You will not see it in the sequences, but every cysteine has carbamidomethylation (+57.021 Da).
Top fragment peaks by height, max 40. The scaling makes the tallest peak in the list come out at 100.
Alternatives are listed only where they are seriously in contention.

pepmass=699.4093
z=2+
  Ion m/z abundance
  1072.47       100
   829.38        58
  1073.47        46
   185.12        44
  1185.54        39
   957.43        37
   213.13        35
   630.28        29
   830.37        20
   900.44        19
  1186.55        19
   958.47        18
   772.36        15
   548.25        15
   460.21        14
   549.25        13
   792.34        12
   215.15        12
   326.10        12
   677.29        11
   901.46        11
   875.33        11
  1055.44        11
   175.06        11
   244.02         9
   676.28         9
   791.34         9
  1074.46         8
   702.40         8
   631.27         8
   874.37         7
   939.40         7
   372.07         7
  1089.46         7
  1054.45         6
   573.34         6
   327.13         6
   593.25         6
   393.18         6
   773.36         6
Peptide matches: {"IVIN(deam)GAGAAGIAITR": "probable"}
Modifications: deamidation on N4
Chemical formula: C61H108N18O19
Theoretical neutral mass: 1396.8038 Da
Share of listed intensity explained: 80%
Cleavages seen: 10 of 14
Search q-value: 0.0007
Protein match: Malate dehydrogenase (Oxaloacetate decarboxylating) (Tery_3983, Q10XL6)
Protein positions: 266-280
Taxon: Trichodesmium erythraeum
Neutral mass: 1396.804 Da
Stretches of unproven order: I1-V2, A12-T14
Fragment matches: 175.06: y1 | 185.12: a2 | 213.13: b2 | 326.10: b3 | 372.07: y3-NH3 | 460.21: y4 | 573.34: y5 | 593.25: y13^2 | 630.28: y6 | 631.27: y6+i | 772.36: y8 | 773.36: y8+i | 829.38: y9 | 830.37: y9+i | 900.44: y10 | 901.46: y10+i | 939.40: y11-H2O | 957.43: y11 | 958.47: y11+i | 1054.45: y12-H2O | 1055.44: y12-NH3 | 1072.47: y12 | 1073.47: y12+i | 1185.54: y13 | 1186.55: y13+i

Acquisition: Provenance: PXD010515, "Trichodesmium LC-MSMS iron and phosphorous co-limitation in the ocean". The biological material was derived from Trichodesmium erythraeum IMS101. Sample details: strain: IMS101. Digested with trypsin. Spectrometer: Orbitrap Fusion. Fragments were measured at unit resolution, so match them within 0.5 m/z.